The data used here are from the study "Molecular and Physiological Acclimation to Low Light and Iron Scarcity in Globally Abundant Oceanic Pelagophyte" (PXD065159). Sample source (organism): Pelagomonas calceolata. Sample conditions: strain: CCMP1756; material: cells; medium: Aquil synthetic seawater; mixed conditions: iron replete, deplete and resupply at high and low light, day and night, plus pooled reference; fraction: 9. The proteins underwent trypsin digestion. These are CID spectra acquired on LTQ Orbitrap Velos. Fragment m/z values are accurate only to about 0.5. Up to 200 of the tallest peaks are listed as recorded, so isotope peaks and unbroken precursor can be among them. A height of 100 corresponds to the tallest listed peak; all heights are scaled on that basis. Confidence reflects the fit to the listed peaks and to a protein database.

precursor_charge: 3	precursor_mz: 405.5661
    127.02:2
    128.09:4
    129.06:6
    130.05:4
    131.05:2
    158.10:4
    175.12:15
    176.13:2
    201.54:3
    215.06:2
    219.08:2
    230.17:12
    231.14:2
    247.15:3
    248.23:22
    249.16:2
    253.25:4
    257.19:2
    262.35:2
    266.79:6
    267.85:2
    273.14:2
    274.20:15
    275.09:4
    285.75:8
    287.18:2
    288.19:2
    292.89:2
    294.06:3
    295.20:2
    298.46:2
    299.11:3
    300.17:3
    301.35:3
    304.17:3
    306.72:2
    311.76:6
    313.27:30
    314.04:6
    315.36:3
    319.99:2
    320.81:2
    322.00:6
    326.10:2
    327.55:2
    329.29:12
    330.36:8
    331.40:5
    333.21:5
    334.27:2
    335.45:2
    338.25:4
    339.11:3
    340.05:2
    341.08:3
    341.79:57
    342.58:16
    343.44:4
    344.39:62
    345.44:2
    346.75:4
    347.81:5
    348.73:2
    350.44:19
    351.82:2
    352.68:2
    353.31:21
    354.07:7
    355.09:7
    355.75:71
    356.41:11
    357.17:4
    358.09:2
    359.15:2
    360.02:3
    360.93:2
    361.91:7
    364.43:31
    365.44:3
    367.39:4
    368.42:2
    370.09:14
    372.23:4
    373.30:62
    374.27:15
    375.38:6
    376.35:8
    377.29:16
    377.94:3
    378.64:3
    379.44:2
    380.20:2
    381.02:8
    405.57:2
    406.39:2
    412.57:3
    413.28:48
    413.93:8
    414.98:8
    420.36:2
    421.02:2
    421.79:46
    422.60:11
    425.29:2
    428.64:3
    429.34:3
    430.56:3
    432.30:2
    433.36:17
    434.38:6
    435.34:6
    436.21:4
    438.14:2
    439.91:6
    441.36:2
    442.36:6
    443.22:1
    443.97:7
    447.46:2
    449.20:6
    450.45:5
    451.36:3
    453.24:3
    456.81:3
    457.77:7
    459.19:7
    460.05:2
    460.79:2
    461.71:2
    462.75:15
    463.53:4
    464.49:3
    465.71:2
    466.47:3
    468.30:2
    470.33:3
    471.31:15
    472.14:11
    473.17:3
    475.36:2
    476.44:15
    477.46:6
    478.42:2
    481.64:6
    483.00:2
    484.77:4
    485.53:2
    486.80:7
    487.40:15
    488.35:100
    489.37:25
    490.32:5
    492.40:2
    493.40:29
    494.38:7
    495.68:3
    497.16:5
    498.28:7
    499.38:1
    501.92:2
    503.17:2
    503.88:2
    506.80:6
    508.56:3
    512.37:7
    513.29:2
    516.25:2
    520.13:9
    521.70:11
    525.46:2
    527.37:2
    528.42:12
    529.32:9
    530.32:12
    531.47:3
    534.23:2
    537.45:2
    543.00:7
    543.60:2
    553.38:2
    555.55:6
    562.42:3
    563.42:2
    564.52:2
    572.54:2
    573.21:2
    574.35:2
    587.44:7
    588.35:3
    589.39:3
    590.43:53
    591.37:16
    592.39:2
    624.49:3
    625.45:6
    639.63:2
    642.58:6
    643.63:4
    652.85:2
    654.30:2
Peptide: [TMT6plex]-VFNHDVVR, probability 0.99
Mods: a TMT 6/10/11-plex tag on the N-terminus
Molecular formula: C52[13C]4H88N15[15N]O14
Calculated mass: 1213.6770 Da
Error: -0.5 ppm
Backbone bonds with an ion: 7 of 7
Taxon: Pelagomonas calceolata
Annotated peaks: 488.35: y4; 373.30: y3; 590.43: b3; 421.79: b5^2; 364.43: b4^2; 313.27: y5^2; 489.37: y4 isotope; 591.37: b3 isotope; 471.31: b6^2 or y4-NH3; 476.44: b2; 175.12: y1; 274.20: y2; 374.27: y3 isotope; 329.29: b1; 477.46: b2 isotope